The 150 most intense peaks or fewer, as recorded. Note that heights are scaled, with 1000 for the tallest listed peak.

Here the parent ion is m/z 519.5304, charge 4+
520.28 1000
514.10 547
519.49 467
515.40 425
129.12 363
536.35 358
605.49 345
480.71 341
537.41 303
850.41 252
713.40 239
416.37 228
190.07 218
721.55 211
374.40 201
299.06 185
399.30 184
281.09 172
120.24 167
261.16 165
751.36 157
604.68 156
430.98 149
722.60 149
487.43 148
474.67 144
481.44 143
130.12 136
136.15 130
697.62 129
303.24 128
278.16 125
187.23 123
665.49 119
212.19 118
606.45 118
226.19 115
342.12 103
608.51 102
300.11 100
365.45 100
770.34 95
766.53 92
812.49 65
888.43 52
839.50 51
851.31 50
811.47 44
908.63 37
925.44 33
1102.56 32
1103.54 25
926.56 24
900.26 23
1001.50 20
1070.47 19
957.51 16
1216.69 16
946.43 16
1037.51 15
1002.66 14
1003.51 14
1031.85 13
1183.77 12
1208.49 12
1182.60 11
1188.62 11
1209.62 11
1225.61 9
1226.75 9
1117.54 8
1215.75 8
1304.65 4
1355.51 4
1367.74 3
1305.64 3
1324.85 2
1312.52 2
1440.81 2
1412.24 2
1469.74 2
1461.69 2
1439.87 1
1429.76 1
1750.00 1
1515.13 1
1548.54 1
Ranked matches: {"EIRHPNIITLHDVFENK": "99%"}
Modifications: none
Calculated mass: 2074.0960 Da
Precursor error: -1.7 ppm
Intensity explained: 38%
Backbone bonds with an ion: 10 of 16
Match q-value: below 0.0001
From protein: Death-associated protein kinase 3 (Dapk3, O54784)
Residues: 70-86
Species: Mus musculus
Observed mass: 2074.092 Da
What each peak is: 261.16 (y_2), 751.36 (y_6), 888.43 (y_7), 1001.50 (y_8), 1102.56 (y_9), 1215.75 (y_10), 608.51 (y_10^2), 399.30 (b_3), 536.35 (b_4), 374.40 (b_6^2), 430.98 (b_7^2), 487.43 (b_8^2), 1324.85 (b_11), 1439.87 (b_12), 480.71 (b_12^3), 129.12 (y_1-18), 226.19 (b_2-17), 365.45 (b_6-18^2), 514.10 (y_13^3 or b_13^3), 770.34 (y_13^2 or b_13^2), 515.40 (p-18^4), 120.24 (F immonium), 1002.66 (y_8 isotope), 1103.54 (y_9 isotope)

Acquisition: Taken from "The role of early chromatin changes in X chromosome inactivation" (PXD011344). The origin of the sample is Mus musculus. Sample conditions: strain: TX1072 female embryonic stem cell line or derived clone; material: embryonic stem cell nuclear extract; extract: anti-FLAG immunoprecipitation, on-bead digest. Protease for the digest: trypsin. Instrument: Orbitrap Fusion, HCD. MS2 resolution: low (0.5 m/z tolerance).